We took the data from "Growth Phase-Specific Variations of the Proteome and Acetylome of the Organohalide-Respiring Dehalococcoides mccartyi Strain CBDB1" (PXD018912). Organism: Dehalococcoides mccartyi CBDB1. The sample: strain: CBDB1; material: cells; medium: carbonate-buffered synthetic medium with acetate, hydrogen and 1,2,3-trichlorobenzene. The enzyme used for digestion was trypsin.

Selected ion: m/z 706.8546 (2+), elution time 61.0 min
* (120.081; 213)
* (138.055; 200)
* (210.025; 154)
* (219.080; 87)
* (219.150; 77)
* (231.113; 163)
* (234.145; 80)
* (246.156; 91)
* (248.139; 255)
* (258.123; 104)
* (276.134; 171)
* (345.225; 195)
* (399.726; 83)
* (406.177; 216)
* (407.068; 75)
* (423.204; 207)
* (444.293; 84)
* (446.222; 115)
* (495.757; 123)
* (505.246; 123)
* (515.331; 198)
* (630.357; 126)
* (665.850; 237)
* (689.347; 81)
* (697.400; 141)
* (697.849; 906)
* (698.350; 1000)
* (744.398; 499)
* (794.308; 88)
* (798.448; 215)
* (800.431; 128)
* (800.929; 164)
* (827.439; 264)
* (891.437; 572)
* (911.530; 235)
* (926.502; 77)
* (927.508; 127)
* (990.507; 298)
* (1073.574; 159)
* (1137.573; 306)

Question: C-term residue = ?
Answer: Arginine (R)

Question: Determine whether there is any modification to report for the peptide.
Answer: Yes - oxidation on M5.

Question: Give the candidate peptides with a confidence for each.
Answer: QFFVM[+15.9949]NDAVVAR
Estimated probability: 0.99

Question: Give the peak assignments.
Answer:
ion	m/z
parent-H2O++ isotope	698.35
parent-H2O++	697.85
y8	891.44
y7	744.40
y10	1137.57
y9	990.51
y8-CH4SO	827.44
a2	248.14
b3-NH3	406.18
imm. F	120.08
b3	423.20
y5	515.33
y3	345.23
b2	276.13
y10-CH4SO	1073.57
y6	630.36
b4-NH3	505.25
y9++	495.76
y8++	446.22
b2-H2O	258.12
y2	246.16
y4	444.29
y9-CH4SO	926.50

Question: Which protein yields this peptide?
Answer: NAD kinase (nadK, Q3ZZJ0), residues 131 to 142.